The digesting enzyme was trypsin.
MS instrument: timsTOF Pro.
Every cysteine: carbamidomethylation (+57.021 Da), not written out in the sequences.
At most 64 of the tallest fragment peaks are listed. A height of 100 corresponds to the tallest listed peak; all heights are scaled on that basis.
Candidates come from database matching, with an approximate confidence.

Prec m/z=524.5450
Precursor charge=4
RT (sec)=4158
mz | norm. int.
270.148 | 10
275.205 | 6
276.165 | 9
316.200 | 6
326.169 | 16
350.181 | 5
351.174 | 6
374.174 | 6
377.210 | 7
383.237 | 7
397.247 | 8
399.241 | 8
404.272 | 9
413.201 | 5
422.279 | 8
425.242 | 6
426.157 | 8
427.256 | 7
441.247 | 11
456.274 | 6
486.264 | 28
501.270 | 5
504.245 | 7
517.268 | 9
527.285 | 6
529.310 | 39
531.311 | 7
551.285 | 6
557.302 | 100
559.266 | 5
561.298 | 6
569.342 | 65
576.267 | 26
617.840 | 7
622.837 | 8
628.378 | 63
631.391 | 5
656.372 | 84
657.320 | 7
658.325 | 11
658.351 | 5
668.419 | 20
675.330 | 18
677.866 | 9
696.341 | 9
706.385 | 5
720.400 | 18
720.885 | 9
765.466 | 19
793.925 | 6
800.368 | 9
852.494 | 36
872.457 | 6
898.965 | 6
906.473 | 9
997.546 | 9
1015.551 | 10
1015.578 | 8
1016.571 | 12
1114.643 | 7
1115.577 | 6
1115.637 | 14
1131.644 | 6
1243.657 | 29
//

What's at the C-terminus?
That is lysine (K).

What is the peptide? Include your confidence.
RLESAVPVEVYSPVFFKK, very strong

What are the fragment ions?
557.302 b5, 656.372 b6, 569.342 y4, 628.378 a6, 529.310 a5, 852.494 b8, 1243.657 b11, 486.264 b4, 668.419 y5, 765.466 y6, 675.330 internal PVEVYS, 720.400 y12(2+), 326.169 internal PVE, 270.148 b5-H2O(2+), 1015.551 y8, 997.546 y8-H2O, 422.279 y3, 399.241 b3, 1114.643 y9, 377.210 b7(2+), 383.237 y6(2+), 275.205 y2, 425.242 internal VPVE